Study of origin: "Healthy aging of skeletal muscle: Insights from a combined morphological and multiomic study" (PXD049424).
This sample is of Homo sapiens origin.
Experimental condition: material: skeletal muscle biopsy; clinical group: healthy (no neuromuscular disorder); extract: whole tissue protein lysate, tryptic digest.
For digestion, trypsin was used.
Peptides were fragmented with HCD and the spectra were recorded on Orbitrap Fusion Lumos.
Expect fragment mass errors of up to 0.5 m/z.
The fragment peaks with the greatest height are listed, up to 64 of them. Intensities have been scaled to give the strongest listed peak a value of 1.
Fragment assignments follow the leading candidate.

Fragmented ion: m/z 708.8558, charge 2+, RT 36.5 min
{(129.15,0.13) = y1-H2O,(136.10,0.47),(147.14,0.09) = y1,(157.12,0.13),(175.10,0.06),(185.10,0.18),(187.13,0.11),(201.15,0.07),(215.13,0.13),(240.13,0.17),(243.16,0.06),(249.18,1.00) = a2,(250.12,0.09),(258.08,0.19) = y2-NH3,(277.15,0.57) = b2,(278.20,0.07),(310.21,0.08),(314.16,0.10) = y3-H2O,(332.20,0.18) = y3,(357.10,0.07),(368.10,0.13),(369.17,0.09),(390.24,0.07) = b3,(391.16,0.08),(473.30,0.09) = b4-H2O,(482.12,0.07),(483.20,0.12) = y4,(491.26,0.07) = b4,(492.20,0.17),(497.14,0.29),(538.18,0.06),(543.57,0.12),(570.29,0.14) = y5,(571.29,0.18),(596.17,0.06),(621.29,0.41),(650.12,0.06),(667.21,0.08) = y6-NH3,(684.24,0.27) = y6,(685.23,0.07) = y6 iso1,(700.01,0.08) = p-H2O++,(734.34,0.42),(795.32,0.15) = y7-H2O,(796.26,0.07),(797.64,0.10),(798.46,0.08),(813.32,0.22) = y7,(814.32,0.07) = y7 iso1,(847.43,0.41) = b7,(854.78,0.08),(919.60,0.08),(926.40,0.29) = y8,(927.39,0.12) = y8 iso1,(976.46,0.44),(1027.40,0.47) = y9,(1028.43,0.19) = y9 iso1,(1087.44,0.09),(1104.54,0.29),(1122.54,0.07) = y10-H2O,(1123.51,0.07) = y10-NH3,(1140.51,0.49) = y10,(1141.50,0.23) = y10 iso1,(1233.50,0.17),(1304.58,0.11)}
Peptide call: YILTLENSC[Trioxidation]GKK
How sure: probable, 90%
Competing matches: none
Monoisotopic mass: 1415.6966 Da
Intensity explained: 53%
Bond coverage: 9 of 11
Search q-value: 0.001
Source protein: Titin (TTN, Q8WZ42)
Protein's organism: Homo sapiens
Residues the ladder does not order: Y1-I2, G10-K11